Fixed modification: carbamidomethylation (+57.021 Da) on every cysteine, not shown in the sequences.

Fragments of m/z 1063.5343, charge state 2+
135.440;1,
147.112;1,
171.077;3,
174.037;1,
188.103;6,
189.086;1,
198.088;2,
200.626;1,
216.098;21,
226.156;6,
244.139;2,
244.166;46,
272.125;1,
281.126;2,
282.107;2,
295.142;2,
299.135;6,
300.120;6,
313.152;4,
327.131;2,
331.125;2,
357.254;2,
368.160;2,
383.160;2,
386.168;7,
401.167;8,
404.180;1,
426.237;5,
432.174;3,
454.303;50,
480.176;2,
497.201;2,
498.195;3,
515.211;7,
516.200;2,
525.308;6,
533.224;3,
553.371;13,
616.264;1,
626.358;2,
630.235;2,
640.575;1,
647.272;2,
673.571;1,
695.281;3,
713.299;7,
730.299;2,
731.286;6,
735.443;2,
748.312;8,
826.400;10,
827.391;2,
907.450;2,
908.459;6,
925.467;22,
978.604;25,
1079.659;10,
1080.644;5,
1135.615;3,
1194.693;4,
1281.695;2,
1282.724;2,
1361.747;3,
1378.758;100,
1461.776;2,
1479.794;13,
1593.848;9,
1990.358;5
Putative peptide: NTTSENTPSDTPSQIVPLPK
Confidence: 99%
Chemical formula: C90H148N24O35 | Error: +0.1 ppm | Intensity explained: 79% | Bond coverage: 14 of 19 | Protein: Coiled-coil domain-containing protein 12 (LOC113500480, A0A7E5WA72) | Protein positions: 31-50 | Neutral mass: 2125.054 Da | Order not fixed by the main ion series: N1-T2, T3-S4, P12-I15
Peak identities:
- 147.11: y(1)
- 171.08: int(TS-H2O)
- 188.10: a(2)
- 189.09: int(TS)
- 198.09: b(2)-H2O
- 216.10: b(2)
- 226.16: y(2)-H2O
- 244.17: y(2)
- 295.14: int(NTP-H2O)
- 299.14: b(3)-H2O
- 300.12: b(3)-NH3
- 313.15: int(NTP)
- 331.13: int(SEN)
- 357.25: y(3)
- 386.17: b(4)-H2O
- 401.17: int(TPSD)
- 404.18: b(4)
- 426.24: int(PSQI)
- 432.17: int(TSEN)
- 454.30: y(4)
- 515.21: b(5)-H2O
- 516.20: b(5)-NH3
- 533.22: b(5)
- 553.37: y(5)
- 630.24: b(6)-NH3
- 647.27: b(6)
- 730.30: b(7)-H2O
- 731.29: b(7)-NH3
- 748.31: b(7)
- 978.60: y(9)
- 1079.66: y(10)
- 1194.69: y(11)
- 1281.70: y(12)
- 1361.75: y(13)-NH3
- 1378.76: y(13)
- 1461.78: y(14)-H2O
- 1479.79: y(14)
- 1593.85: y(15)

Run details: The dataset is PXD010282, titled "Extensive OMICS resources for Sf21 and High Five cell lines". Species listed for the study: Spodoptera frugiperda and Trichoplusia ni. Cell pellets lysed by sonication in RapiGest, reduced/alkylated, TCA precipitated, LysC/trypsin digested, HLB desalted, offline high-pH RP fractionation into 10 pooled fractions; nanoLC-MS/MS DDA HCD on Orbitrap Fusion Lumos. Recorded for this sample: strain: High Five; material: cells; extract: tryptic peptides, high pH reversed-phase prefractionated; method: MaxQuant Andromeda peak list, HCD FTMS. The protease used was trypsin. Where isotope peaks gave a fragment's charge, it was converted to its singly charged m/z.